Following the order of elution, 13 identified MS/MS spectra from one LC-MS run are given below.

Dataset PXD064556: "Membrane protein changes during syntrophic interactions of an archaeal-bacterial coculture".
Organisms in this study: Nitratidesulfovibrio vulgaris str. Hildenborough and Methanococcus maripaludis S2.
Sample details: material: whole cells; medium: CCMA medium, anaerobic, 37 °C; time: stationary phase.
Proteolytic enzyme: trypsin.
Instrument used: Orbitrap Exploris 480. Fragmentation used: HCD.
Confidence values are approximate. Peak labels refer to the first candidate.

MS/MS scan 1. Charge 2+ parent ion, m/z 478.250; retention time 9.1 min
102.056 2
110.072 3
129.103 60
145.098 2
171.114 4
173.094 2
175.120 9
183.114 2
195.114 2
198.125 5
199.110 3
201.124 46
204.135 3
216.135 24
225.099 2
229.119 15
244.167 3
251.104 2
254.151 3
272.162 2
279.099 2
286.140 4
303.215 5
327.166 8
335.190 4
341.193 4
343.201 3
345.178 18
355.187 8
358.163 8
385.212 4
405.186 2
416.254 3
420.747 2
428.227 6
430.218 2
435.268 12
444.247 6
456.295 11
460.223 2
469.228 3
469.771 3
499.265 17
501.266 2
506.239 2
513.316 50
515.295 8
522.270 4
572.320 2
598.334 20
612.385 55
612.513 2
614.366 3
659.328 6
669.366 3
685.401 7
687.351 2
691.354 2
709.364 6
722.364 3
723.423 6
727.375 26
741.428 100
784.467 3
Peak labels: {"204.135": "y2", "341.193": "y3", "428.227": "y4", "499.265": "y5", "598.334": "y6", "727.375": "y7", "229.119": "b2", "358.163": "b3", "129.103": "y1-H2O", "709.364": "y7-H2O", "355.187": "y7-H2O++", "201.124": "a2", "102.056": "imm(E)", "110.072": "imm(H)"}
Suggested sequence: DLEVASHGK (confidence 99%)

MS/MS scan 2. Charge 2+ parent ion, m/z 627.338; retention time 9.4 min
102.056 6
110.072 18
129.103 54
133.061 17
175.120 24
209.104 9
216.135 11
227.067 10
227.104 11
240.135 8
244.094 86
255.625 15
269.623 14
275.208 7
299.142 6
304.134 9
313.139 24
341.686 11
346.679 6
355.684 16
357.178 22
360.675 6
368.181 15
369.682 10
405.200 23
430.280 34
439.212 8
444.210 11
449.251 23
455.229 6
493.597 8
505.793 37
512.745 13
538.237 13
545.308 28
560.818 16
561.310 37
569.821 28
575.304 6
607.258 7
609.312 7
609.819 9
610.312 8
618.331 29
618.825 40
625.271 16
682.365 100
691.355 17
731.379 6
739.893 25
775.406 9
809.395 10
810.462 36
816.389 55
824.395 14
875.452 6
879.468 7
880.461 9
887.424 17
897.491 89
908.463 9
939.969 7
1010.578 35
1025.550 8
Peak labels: {"175.120": "y1", "430.280": "y4", "545.308": "y5", "682.365": "y6", "341.686": "y6++", "810.462": "y7", "897.491": "y8", "449.251": "y8++", "1010.578": "y9", "505.793": "y9++", "569.821": "y10++", "244.094": "b2", "357.178": "b3", "444.210": "b4", "824.395": "b7", "880.461": "y8-NH3", "560.818": "y10-H2O++", "561.310": "y10-NH3++", "227.067": "b2-NH3", "691.355": "b6-H2O", "439.212": "b8-H2O++", "618.331": "precursor-H2O++", "618.825": "precursor-NH3++", "216.135": "int SK", "110.072": "imm(H)"}
Suggested sequence: DQLSKHDAALR (confidence 99%)

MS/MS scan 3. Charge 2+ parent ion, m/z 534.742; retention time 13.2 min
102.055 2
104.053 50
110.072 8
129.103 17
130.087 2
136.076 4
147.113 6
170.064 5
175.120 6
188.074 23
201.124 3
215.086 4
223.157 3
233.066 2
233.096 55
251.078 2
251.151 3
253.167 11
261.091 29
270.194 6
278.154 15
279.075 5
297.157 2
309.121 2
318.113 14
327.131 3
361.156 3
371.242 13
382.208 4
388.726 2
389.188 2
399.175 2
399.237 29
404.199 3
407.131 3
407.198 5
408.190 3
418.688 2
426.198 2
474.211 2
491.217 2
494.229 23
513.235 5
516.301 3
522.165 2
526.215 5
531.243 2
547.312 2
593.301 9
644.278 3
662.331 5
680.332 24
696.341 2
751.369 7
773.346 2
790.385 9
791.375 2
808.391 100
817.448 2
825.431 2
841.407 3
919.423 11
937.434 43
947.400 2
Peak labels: {"147.113": "y1", "278.154": "y2", "407.198": "y3", "494.229": "y4", "593.301": "y5", "680.332": "y6", "751.369": "y7", "808.391": "y8", "937.434": "y9", "261.091": "b2", "318.113": "b3", "129.103": "y1-H2O", "130.087": "y1-NH3", "389.188": "y3-H2O", "790.385": "y8-H2O", "919.423": "y9-H2O", "644.278": "b7-H2O", "233.096": "a2", "102.055": "imm(E)", "104.053": "imm(M)"}
Suggested sequence: MEGASVSEMK (confidence 99%)

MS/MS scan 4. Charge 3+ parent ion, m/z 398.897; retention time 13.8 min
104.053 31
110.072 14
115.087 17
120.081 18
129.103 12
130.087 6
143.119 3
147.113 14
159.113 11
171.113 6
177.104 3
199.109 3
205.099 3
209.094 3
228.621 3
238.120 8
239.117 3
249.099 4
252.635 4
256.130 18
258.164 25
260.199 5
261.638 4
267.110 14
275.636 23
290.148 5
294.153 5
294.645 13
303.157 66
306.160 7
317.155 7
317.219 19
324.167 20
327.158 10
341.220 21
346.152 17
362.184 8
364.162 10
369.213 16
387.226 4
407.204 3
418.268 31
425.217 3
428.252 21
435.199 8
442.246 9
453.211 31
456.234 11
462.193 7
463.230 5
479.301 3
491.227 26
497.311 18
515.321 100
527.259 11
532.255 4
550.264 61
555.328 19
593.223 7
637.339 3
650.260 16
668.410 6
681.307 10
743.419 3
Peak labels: {"456.234": "y4", "228.621": "y4++", "442.246": "b4", "555.328": "b5", "668.410": "b6", "425.217": "b4-NH3", "110.072": "imm(H)"}
Suggested sequence: RIDGLLASHGR (confidence 90%)
Apparently also in the isolation window: SVHEPMPTGIK (3+, m/z 399.21): y1 147.113, y2 260.199, y3 317.219, b3 324.167, y4 418.268, b4 453.211, y5 515.321, b5 550.264, b6 681.307, y7 743.419

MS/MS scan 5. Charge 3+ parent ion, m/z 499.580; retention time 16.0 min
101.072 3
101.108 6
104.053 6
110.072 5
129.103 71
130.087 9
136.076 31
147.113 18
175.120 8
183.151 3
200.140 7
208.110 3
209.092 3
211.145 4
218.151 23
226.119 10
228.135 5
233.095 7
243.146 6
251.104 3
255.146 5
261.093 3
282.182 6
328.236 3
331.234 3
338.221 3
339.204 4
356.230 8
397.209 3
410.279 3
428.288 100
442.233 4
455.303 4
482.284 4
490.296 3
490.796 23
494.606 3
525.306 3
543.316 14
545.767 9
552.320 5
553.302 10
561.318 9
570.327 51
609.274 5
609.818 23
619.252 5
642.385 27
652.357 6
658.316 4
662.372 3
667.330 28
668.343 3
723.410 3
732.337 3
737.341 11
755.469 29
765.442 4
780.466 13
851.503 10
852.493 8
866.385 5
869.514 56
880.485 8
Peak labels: {"175.120": "y1", "561.318": "y4", "545.767": "y8++", "609.818": "y9++", "667.330": "y10++", "251.104": "a2", "101.108": "imm(K)", "136.076": "imm(Y)"}
Suggested sequence: YDKEREDWSLR (confidence 90%)
Apparently also in the isolation window: KNIVDPLAK (2+, m/z 499.31): y1 147.113, y2 218.151, b2 243.146, y3 331.234, b3 356.230, y4 428.288, b4 455.303, y5 543.316, b5 570.327, y6 642.385, y7 755.469, b7 780.466, b8 851.503, y8 869.514

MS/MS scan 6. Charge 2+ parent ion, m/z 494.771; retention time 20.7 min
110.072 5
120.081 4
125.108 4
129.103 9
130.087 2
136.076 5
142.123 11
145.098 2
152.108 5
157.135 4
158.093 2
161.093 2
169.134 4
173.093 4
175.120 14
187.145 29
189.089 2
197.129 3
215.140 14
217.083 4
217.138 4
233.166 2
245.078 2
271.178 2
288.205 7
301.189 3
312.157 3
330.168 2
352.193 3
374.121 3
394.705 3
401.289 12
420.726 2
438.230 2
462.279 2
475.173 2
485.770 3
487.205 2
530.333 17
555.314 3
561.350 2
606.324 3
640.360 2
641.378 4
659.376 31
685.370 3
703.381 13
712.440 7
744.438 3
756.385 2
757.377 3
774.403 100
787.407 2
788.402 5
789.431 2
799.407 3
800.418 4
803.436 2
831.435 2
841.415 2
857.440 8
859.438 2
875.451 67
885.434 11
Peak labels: {"175.120": "y1", "288.205": "y2", "401.289": "y3", "530.333": "y4", "659.376": "y5", "774.403": "y6", "875.451": "y7", "438.230": "y7++", "215.140": "b2", "330.168": "b3", "158.093": "y1-NH3", "271.178": "y2-NH3", "757.377": "y6-NH3", "857.440": "y7-H2O", "197.129": "b2-H2O", "312.157": "b3-H2O", "187.145": "a2", "485.770": "precursor-H2O++", "189.089": "int TD-CO", "217.083": "int TD", "245.078": "int DE", "374.121": "int DEE", "475.173": "int TDEE", "487.205": "int DEEL"}
Suggested sequence: LTDEELIR (confidence 99%)

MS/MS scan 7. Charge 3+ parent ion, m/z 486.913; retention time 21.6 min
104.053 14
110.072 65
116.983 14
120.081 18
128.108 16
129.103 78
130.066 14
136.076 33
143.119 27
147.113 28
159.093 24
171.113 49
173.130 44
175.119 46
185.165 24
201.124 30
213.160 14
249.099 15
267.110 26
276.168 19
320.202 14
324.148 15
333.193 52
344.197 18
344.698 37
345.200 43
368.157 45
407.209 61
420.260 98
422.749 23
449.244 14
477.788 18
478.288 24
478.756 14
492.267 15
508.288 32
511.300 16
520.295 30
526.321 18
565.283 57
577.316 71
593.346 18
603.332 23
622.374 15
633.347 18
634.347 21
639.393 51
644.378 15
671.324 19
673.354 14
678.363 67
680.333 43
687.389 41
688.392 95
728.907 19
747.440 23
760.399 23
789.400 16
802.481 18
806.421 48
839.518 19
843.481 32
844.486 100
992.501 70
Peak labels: {"175.119": "y1", "276.168": "y2", "407.209": "y3", "520.295": "y4", "577.316": "y5", "678.363": "y6", "806.421": "y7", "992.501": "y8", "565.283": "y9++", "680.333": "y11++", "201.124": "b2", "789.400": "y7-NH3", "671.324": "y11-H2O++", "173.130": "a2", "368.157": "int TEH", "104.053": "imm(M)", "110.072": "imm(H)", "159.093": "imm(W)"}
Suggested sequence: VTEHWQTGLMTR (confidence 99%)

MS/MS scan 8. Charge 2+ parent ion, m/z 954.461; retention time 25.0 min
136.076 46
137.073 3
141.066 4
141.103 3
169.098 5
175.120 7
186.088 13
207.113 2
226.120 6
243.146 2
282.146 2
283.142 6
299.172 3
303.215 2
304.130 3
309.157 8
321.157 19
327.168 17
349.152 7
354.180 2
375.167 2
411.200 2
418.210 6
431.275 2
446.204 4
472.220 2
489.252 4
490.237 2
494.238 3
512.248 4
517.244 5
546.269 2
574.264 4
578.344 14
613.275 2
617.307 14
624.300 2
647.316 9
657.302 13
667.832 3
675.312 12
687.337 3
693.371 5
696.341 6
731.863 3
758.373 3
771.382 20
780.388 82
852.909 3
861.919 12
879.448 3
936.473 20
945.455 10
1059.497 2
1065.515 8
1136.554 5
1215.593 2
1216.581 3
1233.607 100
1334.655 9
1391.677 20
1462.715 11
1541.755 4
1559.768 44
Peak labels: {"175.120": "y1", "303.215": "y2", "431.275": "y3", "578.344": "y4", "693.371": "y5", "879.448": "y6", "936.473": "y7", "1065.515": "y8", "1136.554": "y9", "1233.607": "y10", "617.307": "y10++", "1334.655": "y11", "667.832": "y11++", "1391.677": "y12", "696.341": "y12++", "1462.715": "y13", "731.863": "y13++", "1559.768": "y14", "780.388": "y14++", "861.919": "y15++", "186.088": "b3", "349.152": "b4", "446.204": "b5", "517.244": "b6", "574.264": "b7", "675.312": "b8", "1215.593": "y10-H2O", "1216.581": "y10-NH3", "687.337": "y12-H2O++", "1541.755": "y14-H2O", "771.382": "y14-H2O++", "852.909": "y15-H2O++", "657.302": "b8-H2O", "321.157": "a4", "418.210": "a5", "489.252": "a6", "546.269": "a7", "647.316": "a8", "945.455": "precursor-H2O++", "141.103": "int PA-CO", "169.098": "int PA", "226.120": "int PAG", "327.168": "int PAGT", "136.076": "imm(Y)"}
Suggested sequence: GGAYPAGTPAEGWDFQKR (confidence 99%)

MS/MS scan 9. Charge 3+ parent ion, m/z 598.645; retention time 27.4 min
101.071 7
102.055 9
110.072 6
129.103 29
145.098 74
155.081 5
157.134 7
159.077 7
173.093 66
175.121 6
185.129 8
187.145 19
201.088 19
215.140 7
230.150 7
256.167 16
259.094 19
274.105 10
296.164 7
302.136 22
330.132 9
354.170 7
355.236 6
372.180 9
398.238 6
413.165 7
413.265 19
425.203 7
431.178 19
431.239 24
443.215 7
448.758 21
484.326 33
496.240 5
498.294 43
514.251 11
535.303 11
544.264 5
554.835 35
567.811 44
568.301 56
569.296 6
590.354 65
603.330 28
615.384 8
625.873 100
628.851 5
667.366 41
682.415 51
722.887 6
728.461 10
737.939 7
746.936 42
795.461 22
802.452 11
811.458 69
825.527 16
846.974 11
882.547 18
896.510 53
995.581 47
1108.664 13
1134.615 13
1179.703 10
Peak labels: {"175.121": "y1", "484.326": "y4", "1134.615": "y10", "567.811": "y10++", "603.330": "y11++", "159.077": "b2", "274.105": "b3", "110.072": "imm(H)"}
Suggested sequence: TGDTTIAPGDHLMVLPR (confidence 90%)
Apparently also in the isolation window: TAEELAAIVTKVHGAGAR (3+, m/z 598.67): b2 173.093, b3 302.136, b4 431.178, y5 431.239, b5 544.264, y6 568.301, y7 667.366, y8 795.461, y9 896.510, y10 995.581, y11 1108.664, y12 1179.703

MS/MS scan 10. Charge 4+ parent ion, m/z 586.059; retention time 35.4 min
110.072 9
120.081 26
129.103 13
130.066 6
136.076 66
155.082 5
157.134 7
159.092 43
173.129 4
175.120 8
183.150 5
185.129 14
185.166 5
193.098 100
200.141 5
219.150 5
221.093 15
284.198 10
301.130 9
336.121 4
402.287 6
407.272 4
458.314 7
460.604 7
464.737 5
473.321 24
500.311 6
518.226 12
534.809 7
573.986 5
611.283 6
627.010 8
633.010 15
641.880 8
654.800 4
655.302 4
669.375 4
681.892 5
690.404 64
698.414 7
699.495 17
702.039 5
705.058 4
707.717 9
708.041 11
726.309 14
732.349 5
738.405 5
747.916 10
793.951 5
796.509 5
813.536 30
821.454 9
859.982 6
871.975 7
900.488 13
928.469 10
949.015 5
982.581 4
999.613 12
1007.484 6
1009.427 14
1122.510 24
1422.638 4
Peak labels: {"402.287": "y3", "473.321": "y4", "699.495": "y6", "813.536": "y7", "407.272": "y7++", "999.613": "y8", "500.311": "y8++", "698.414": "y12++", "859.982": "y15++", "669.375": "y18+++", "707.717": "y19+++", "221.093": "b2", "336.121": "b3", "129.103": "y1-H2O", "796.509": "y7-NH3", "982.581": "y8-NH3", "900.488": "y16-H2O++", "193.098": "a2", "157.134": "int IA-CO", "185.129": "int IA", "284.198": "int IAV", "301.130": "int WN", "110.072": "imm(H)", "136.076": "imm(Y)", "159.092": "imm(W)"}
Suggested sequence: GYDTSVHADPEGLWNIIAVRK (confidence 90%)

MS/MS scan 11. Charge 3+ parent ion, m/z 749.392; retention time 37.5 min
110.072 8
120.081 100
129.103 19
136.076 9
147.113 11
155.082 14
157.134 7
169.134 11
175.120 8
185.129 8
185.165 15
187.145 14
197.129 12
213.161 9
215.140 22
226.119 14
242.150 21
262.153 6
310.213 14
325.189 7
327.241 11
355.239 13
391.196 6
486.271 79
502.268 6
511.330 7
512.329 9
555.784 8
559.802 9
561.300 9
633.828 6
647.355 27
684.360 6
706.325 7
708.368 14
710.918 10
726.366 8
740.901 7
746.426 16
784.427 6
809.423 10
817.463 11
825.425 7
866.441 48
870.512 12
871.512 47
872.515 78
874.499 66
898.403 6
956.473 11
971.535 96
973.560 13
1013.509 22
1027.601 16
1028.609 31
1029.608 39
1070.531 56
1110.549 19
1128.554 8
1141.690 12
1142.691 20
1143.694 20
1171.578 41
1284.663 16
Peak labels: {"147.113": "y1", "647.355": "y6", "746.426": "y7", "817.463": "y8", "971.535": "y10", "486.271": "y10++", "559.802": "y11++", "213.161": "b2", "784.427": "b8", "956.473": "b10", "1128.554": "b12", "129.103": "y1-H2O", "1110.549": "b12-H2O", "185.165": "a2", "226.119": "int PGA", "325.189": "int PGAV", "120.081": "imm(F)"}
Suggested sequence: VIGTNLADGDATFPGAVGSWAVK (confidence 90%)
Apparently also in the isolation window: LTLTGFGTFAVESR (2+, m/z 749.90): y1 175.120, b2 215.140, y2 262.153, y3 391.196, y5 561.300, y6 708.368, y7 809.423, y8 866.441, y9 1013.509, y10 1070.531, y11 1171.578, y12 1284.663

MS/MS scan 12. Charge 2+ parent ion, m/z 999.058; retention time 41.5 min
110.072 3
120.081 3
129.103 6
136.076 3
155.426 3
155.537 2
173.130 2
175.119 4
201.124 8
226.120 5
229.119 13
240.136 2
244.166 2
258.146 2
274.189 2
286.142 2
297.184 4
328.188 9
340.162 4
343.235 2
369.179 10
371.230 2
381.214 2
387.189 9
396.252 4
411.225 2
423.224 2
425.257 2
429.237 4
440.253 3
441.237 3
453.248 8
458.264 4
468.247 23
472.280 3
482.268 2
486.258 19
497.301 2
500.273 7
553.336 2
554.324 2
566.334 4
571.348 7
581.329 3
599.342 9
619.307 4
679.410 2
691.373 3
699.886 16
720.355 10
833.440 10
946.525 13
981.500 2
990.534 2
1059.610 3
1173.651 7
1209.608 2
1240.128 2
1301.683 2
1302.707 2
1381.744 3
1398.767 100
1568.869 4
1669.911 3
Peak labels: {"175.119": "y1", "274.189": "y2", "619.307": "y5", "720.355": "y6", "833.440": "y7", "946.525": "y8", "1059.610": "y9", "1173.651": "y10", "1398.767": "y12", "699.886": "y12++", "1568.869": "y14", "1669.911": "y15", "229.119": "b2", "328.188": "b3", "429.237": "b4", "486.258": "b5", "599.342": "b6", "1381.744": "y12-NH3", "691.373": "y12-NH3++", "411.225": "b4-H2O", "468.247": "b5-H2O", "581.329": "b6-H2O", "201.124": "a2", "458.264": "a5", "571.348": "a6", "990.534": "precursor-NH3++", "226.120": "int PQ", "240.136": "int VTG-H2O", "258.146": "int VTG", "340.162": "int PQN", "371.230": "int LVTG", "453.248": "int IPQN", "566.334": "int PQNII"}
Suggested sequence: DLVTGIPQNIIITSEEVR (confidence 99%)

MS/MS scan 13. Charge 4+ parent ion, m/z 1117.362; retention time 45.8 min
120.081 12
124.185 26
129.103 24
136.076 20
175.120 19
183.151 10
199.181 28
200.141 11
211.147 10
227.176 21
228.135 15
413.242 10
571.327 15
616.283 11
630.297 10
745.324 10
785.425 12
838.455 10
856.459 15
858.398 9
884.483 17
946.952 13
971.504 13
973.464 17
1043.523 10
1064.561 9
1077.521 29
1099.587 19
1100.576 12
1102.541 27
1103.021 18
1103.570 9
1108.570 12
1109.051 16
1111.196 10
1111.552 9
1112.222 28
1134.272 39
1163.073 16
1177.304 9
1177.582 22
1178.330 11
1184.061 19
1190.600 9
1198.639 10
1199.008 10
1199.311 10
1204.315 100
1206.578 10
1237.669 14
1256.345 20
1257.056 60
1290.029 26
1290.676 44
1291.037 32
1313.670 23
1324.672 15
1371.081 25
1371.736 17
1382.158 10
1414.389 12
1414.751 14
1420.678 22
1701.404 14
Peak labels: {"175.120": "y1", "745.324": "y6", "858.398": "y7", "1043.523": "y9", "1206.578": "y10", "1324.672": "y22++", "1134.272": "y29+++", "1204.315": "y31+++", "1256.345": "y33+++", "1290.029": "y34+++", "1371.081": "y36+++", "227.176": "b2", "413.242": "b4", "856.459": "b8", "838.455": "b8-H2O", "199.181": "a2", "136.076": "imm(Y)"}
Suggested sequence: LIEGWTGVPIPILSVKDHTYKTIQTLNELYGKIEPDNDR (confidence 90%)